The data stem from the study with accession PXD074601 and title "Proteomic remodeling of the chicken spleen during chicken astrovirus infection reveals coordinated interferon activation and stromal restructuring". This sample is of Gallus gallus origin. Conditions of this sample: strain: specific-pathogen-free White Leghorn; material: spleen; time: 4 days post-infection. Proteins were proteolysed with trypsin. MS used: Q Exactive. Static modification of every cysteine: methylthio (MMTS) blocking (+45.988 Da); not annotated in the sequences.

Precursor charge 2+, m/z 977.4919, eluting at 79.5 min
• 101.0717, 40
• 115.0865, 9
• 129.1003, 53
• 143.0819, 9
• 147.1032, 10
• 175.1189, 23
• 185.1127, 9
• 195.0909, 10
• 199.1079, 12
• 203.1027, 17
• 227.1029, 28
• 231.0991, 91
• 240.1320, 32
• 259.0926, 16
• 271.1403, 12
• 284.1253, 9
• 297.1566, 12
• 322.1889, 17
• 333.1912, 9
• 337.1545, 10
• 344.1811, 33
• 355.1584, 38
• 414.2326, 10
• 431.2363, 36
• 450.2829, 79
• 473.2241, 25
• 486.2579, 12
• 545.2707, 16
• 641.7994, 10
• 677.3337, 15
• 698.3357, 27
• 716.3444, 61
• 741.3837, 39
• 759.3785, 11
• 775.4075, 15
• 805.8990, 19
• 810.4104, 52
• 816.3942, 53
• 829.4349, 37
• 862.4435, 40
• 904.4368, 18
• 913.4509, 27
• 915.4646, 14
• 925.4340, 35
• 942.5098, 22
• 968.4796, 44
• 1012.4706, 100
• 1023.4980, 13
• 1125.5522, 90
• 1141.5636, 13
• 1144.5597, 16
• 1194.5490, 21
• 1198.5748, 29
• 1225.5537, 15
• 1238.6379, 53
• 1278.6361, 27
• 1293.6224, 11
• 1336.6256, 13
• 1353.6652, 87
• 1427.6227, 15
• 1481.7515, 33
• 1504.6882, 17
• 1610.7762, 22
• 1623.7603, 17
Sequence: TELEKDIISDTSGDFRK - confident
Molecular formula: C83H136N22O32
Precursor error: +0.1 ppm
Bond coverage: 11 of 16
Protein: Annexin A2 (ANXA2, P17785)
Residues: 153-169
Protein's organism: Gallus gallus
Precursor neutral mass: 1952.969 Da
Residues the ladder does not order: T1-E2, T11-D14, F15-R16
Annotated peaks:
  1012.4706 y9
  231.0991 b2
  1125.5522 y10
  1353.6652 y12
  450.2829 y3
  716.3444 b6
  1238.6379 y11
  129.1003 y1-H2O
  810.4104 y7
  968.4796 prec-H2O(2+)
  862.4435 y15(2+)
  741.3837 y13(2+)
  829.4349 b7
  925.4340 y8
  1481.7515 y13
  344.1811 b3
  698.3357 b6-H2O
  473.2241 b4
  942.5098 b8
  1610.7762 y14
  805.8990 y14(2+)
  904.4368 b16(2+)
  1504.6882 b14
  203.1027 a2
  1144.5597 b10
  677.3337 y12(2+)
  1336.6256 y12-NH3
  486.2579 int. LEKD